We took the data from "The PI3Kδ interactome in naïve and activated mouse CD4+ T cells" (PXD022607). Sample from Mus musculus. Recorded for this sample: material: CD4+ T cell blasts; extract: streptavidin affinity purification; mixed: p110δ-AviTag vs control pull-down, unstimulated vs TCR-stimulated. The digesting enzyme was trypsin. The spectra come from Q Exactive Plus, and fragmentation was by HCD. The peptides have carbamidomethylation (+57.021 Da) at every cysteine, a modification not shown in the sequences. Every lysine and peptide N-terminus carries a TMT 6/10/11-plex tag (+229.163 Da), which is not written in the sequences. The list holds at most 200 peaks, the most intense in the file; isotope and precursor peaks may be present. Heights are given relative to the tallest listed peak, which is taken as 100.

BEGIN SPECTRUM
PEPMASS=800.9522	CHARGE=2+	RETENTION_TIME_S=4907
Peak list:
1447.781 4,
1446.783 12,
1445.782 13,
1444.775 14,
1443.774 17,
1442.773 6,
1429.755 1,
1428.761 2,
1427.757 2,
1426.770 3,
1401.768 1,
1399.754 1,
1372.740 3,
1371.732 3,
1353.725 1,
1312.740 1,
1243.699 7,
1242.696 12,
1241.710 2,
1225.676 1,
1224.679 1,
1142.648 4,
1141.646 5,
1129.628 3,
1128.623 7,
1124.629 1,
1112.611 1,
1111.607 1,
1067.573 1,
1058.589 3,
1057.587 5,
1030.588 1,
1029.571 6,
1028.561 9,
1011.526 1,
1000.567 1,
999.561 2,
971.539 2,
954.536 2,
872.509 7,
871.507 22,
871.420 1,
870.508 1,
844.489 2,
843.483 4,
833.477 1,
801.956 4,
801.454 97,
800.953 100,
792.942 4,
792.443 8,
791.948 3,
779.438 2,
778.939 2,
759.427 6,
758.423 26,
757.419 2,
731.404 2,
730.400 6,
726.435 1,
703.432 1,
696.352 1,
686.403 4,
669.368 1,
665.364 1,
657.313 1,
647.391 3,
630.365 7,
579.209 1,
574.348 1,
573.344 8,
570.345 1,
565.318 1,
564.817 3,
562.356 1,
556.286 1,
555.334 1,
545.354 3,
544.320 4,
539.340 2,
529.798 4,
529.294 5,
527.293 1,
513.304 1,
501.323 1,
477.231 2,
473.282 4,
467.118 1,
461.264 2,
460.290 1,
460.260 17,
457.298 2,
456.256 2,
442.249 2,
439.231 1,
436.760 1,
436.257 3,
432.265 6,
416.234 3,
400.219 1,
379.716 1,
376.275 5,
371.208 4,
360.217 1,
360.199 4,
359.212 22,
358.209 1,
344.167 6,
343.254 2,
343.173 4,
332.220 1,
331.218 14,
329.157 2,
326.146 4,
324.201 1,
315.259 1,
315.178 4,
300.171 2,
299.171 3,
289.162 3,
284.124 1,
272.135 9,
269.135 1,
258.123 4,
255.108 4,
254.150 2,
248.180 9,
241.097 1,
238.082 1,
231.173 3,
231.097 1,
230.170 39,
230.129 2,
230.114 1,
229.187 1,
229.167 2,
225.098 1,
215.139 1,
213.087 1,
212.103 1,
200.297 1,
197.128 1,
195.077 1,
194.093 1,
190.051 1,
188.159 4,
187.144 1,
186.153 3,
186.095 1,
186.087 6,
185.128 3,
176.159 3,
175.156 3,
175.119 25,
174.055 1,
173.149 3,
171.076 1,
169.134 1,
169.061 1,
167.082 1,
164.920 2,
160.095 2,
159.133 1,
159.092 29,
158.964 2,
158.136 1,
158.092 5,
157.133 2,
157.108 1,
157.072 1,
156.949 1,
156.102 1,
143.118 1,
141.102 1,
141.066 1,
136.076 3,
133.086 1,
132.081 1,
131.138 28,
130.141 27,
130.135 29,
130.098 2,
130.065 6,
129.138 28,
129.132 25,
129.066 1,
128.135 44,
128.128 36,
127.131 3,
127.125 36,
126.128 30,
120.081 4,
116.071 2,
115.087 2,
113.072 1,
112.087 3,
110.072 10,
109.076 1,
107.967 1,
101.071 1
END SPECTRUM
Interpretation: ETLGQIWALANR
Confidence in the match: 99%
Monoisotopic mass: 1599.8936 Da | Precursor mass error: -2.3 ppm | Intensity explained: 78% | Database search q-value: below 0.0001 | Protein match: Synergin gamma (Synrg, Q5SV85) | Location: 331-342 | Taxon: Mus musculus
Annotation: 800.953 -> p²⁺, 801.454 -> p²⁺ M+1, 128.135 -> reporter ion, 230.170 -> cleaved tag, 127.125 -> reporter ion, 128.128 -> reporter ion, 126.128 -> reporter ion, 130.135 -> reporter ion, 159.092 -> W immonium, 131.138 -> reporter ion, 129.138 -> reporter ion, 130.141 -> reporter ion, 758.423 -> b5, 129.132 -> reporter ion, 175.119 -> y1, 871.507 -> b6, 359.212 -> b1, 460.260 -> b2, 331.218 -> a1, 1242.696 -> y11, 272.135 -> y2-NH3, 1028.561 -> y9, 792.443 -> p-NH3²⁺, 573.344 -> b3, 630.365 -> b4, 1243.699 -> y11 M+1, 1128.623 -> b8, 872.509 -> b6 M+1, 1029.571 -> y9 M+1, 730.400 -> y6, 432.265 -> a2, 186.087 -> GQ internal, 759.427 -> b5 M+1, 1141.646 -> y10, 1057.587 -> b7, 158.092 -> y1-NH3, 258.123 -> WA internal, 544.320 -> y5, 473.282 -> y4, 360.199 -> y3, 843.483 -> y7, 792.942 -> p-NH3²⁺ M+1, 371.208 -> IWA internal, 343.173 -> y3-NH3, 801.956 -> p²⁺ M+2, 1142.648 -> y10 M+1, 791.948 -> p-H2O²⁺, 231.173 -> cleaved tag M+1, 545.354 -> a3, 185.128 -> AL internal, 127.131 -> reporter ion, 1129.628 -> b8 M+1, 1058.589 -> b7 M+1, 299.171 -> LGQ internal, 289.162 -> y2, 112.087 -> R-NH3 immonium, 456.256 -> y4-NH3, 1241.710 -> b9, 300.171 -> IW internal, 971.539 -> y8, 461.264 -> b2 M+1, 844.489 -> y7 M+1, 160.095 -> W immonium M+1, 442.249 -> b2-H2O, 157.133 -> AL-CO internal, 731.404 -> y6 M+1, 230.129 -> WA-CO internal, 187.144 -> TL-CO internal, 1225.676 -> y11-NH3, 215.139 -> TL internal, 360.217 -> b1 M+1, 1312.740 -> b10, 574.348 -> b3 M+1, 101.071 -> Q immonium, 332.220 -> a1 M+1, 527.293 -> y5-NH3, 555.334 -> b3-H2O, 400.219 -> TLGQ internal, 1124.629 -> y10-NH3, 157.108 -> y1-H2O, 1224.679 -> b9-NH3, 197.128 -> TL-H2O internal, 1111.607 -> b8-NH3